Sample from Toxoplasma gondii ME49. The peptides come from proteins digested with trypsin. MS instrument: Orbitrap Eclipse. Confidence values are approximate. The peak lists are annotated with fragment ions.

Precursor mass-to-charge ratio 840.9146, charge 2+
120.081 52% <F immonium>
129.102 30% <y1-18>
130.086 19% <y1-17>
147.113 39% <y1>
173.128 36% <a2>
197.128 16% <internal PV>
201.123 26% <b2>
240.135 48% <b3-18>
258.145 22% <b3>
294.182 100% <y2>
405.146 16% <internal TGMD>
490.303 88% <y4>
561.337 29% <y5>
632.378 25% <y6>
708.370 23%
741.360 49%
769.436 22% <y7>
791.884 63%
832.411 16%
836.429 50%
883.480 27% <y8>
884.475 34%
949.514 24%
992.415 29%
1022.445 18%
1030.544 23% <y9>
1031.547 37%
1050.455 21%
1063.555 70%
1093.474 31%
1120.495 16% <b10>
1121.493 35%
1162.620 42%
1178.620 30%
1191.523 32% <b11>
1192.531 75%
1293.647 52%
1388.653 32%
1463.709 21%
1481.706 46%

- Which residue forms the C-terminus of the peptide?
  Lysine, i.e. K.

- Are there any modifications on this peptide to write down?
  The answer is no.

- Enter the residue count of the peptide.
  It contains 15 residues.

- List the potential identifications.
  VTGMDFFNHAAPVFK (confidence 0.99)
Another precursor seems to contribute: FADGEVNIQFADSLR/2 at m/z 841.41, with y6 708.370, y7 836.429, y8 949.514, y9 1063.555, y10 1162.620, y13 1463.709